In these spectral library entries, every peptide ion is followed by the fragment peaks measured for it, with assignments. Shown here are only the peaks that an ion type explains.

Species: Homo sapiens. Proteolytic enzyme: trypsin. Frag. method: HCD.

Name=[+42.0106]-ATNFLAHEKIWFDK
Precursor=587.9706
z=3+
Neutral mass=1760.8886
# mz	Abundance	label
129.102	100	y1-18
120.081	96	imm(F)
110.072	67	imm(H)
147.113	46	y1
130.086	39	y1-17
262.140	37	y2
216.098	34	int TN
159.092	27	imm(W)
114.055	27	b1
595.287	26	y4
409.208	24	y3
551.788	19	y8^2+
234.124	18	int NF-28
209.104	18	int AH
311.135	15	b3-18
197.092	15	b2-18
708.374	14	y5
965.511	14	y7
233.165	14	int FL-28
267.109	13	int HE
102.055	12	imm(E)
836.462	11	y6
215.103	11	b2
1173.610	9	y9
261.161	9	int FL
338.146	9	int AHE
198.086	8	int TN-18
1102.575	8	y8
322.188	8	int LAH
262.117	8	int NF
363.165	7	int TNF
375.202	7	int NFL
643.848	7	y10^2+
717.385	7	y11^2+
395.204	6	int HEK
181.108	6	int AH-28
How sure: confident